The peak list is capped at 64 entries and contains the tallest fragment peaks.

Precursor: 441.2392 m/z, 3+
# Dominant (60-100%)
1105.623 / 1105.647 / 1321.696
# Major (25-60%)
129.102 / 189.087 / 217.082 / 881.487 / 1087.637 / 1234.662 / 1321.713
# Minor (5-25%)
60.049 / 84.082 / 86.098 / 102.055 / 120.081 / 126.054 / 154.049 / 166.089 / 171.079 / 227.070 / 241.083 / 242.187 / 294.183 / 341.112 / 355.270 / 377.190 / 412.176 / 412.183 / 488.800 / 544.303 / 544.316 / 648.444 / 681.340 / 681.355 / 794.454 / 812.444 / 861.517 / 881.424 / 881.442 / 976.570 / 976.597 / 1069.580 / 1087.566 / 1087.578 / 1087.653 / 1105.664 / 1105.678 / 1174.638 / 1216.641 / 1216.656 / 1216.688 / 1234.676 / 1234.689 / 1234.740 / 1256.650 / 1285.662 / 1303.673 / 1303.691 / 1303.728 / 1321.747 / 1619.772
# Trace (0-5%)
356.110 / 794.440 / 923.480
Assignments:
166.09 y1 +F
294.18 y2 +K
648.44 y5 +KLL
976.57 y8 +DNV
488.80 y8++
1105.62 y9 +E
1234.66 y10 +E
217.08 b2 +SE
544.32 y9-H2O++
1216.66 y10-H2O
189.09 a2
1321.70 precursor
355.27 internal KLL
84.08 imm. K-NH3
86.10 imm. L/I
102.06 imm. E
120.08 imm. F
Best candidate: SEEDNVKLLKF 0.99
Modifications: none; Molecular formula: C59H96N14O20; Error: +2.4 ppm; Intensity explained: 43%; Cleavages seen: 6 of 10; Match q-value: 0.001; Protein match: Folliculin (FLCN, Q8NFG4); Residues: 542-552; Protein's organism: Homo sapiens

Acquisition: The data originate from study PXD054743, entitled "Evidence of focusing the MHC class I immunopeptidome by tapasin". Source species: Homo sapiens. Experimental condition: strain: LCL 721.220; material: B-lymphoblast cell line; genotype: HLA-B*44:05 W147A mutant with tapasin; extract: MHC class I immunoaffinity purified peptides, acid eluted; fraction: 1. No protease step here; the peptides were measured undigested. The mass spectrometer was TripleTOF 5600.